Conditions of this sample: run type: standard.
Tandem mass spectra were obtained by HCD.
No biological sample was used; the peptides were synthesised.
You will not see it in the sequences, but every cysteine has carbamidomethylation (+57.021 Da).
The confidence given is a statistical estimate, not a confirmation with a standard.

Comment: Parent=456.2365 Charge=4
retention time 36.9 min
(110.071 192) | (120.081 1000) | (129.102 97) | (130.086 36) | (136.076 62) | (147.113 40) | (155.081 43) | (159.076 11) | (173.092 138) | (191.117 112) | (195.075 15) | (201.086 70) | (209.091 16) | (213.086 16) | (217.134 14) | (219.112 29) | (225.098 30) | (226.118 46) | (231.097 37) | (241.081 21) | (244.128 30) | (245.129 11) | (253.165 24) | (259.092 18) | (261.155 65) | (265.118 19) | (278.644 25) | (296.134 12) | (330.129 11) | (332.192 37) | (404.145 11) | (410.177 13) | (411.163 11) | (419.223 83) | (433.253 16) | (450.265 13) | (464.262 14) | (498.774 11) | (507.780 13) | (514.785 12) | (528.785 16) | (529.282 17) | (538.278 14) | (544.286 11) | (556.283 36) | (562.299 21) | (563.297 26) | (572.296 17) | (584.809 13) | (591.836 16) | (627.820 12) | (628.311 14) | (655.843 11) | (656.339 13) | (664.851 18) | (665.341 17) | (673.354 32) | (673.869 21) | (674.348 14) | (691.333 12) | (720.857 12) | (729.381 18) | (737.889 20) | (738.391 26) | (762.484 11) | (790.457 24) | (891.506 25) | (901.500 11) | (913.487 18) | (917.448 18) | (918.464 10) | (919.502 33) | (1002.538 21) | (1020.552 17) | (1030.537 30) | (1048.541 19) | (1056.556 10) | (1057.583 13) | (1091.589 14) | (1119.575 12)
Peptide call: FAEEYLRPFLHSANK (99%)
Elemental formula: C85H124N22O23
Explained intensity: 75%
Bond coverage: 9 of 14
Precursor neutral mass: 1820.917 Da
Order taken from the database: F1-A2, E4-Y5, L6-R7, P8-L10
Ions assigned: y1 (147.113), y2 (261.155), y3 (332.192), y4 (419.223), y5 (556.283), y5(2+) (278.644), y8 (913.487), y10(2+) (591.836), y12(2+) (737.889), b2 (219.112), y1-H2O (129.102), y1-NH3 (130.086), y2-NH3 (244.128), y11-NH3(2+) (664.851), y12-NH3(2+) (729.381), a2 (191.117), int SA (159.076), int AE-CO (173.092), int AE (201.086), int PF-CO (217.134), int HS (225.098), int EE-CO (231.097), int EE-H2O (241.081), int PF (245.129), int EE (259.092), int HSA (296.134), int AEE (330.129), int HSAN (410.177), int YLR (433.253), int EYLR (562.299), imm(H) (110.071), imm(F) (120.081), imm(Y) (136.076), y12(2+) isotope (738.391)